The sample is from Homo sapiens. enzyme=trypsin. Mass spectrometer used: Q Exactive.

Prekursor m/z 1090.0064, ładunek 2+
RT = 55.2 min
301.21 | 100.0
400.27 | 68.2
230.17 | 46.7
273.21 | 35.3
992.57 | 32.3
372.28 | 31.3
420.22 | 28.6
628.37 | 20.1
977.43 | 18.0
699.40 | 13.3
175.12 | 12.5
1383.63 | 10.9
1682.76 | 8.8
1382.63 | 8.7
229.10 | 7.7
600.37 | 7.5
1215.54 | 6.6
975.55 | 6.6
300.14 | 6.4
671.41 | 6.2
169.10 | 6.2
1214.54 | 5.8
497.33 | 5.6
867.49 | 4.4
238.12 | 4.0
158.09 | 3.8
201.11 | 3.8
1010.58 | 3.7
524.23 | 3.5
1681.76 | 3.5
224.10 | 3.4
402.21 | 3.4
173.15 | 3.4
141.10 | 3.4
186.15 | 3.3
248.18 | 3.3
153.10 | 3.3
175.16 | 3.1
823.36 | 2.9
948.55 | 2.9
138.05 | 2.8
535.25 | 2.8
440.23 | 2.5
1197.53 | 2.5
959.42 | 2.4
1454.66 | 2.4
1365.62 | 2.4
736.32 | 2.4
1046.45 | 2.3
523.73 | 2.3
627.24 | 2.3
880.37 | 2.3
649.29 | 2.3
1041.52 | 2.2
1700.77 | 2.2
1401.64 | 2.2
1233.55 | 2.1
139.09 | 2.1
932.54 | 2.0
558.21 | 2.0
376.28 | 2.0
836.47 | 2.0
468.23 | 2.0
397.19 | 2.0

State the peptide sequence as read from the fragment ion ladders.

Precursor m/z = 1090.0064, charge = 2+, neutral mass = 2177.998 Da.

With water plus a proton (19.018) as the starting point, the y ladder from the C-terminus reads:
y1 175.12: +156.10 = R
y(n) 420.22: +245.10 = a gap that fits M + N (order open)
y(n) 535.25: +115.03 = D
y(n) 649.29: +114.04 = N
y(n) 736.32: +87.03 = S
y(n) 823.36: +87.04 = S
y(n) 880.37: +57.01 = G
y(n) 977.43: +97.06 = P
Delta mass, final y ion to intact peptide (MH+): 1201.58 = a gap, not read here

b series, reading in from the N-terminus, initial value a proton (1.007):
b1 301.21: +300.20 = A with the terminal +229.16
b2 400.27: +99.06 = V
b3 497.33: +97.06 = P
b4 628.37: +131.04 = M
b5 699.40: +71.03 = A
b7 867.49: +168.09 = a gap that fits A + P (order open)

The complement of y 977.43 lies 335.09 from b 867.49: a gap, not read here

That gives [TMT6plex]-AVPMA[gap 168.09][gap 335.09]PGSSND[gap 245.10]R; these steps do not settle the rest.

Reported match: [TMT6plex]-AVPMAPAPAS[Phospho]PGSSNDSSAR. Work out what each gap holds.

168.09 = PA (calculated 168.090)
335.09 = PAS[Phospho] (calculated 335.088)
245.10 = SSA (calculated 245.101)
Calculated mass 2177.998 Da; observed 2177.998 Da.

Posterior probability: 99%
Fragment assignments:
* 141.10 = internal AP-CO
* 158.09 = y1-NH3
* 169.10 = internal AP
* 175.12 = y1
* 201.11 = internal PM-CO
* 229.10 = internal PM
* 230.17 = whole tag
* 273.21 = a1
* 300.14 = internal PMA
* 301.21 = b1
* 372.28 = a2
* 397.19 = internal PMAP
* 400.27 = b2
* 402.21 = y4-H2O
* 420.22 = y4
* 468.23 = internal PMAPA
* 497.33 = b3
* 523.73 = y11-H3PO4++
* 535.25 = y5
* 558.21 = internal PGSSND
* 600.37 = a4
* 628.37 = b4
* 649.29 = y6
* 671.41 = a5
* 699.40 = b5
* 736.32 = y7
* 823.36 = y8
* 867.49 = b7
* 880.37 = y9
* 959.42 = y10-H2O
* 977.43 = y10
* 1046.45 = y11-H3PO4
* 1214.54 = y13-H3PO4
* 1215.54 = y13-H3PO4 isotope
* 1382.63 = y15-H3PO4
* 1383.63 = y15-H3PO4 isotope
* 1681.76 = y18-H3PO4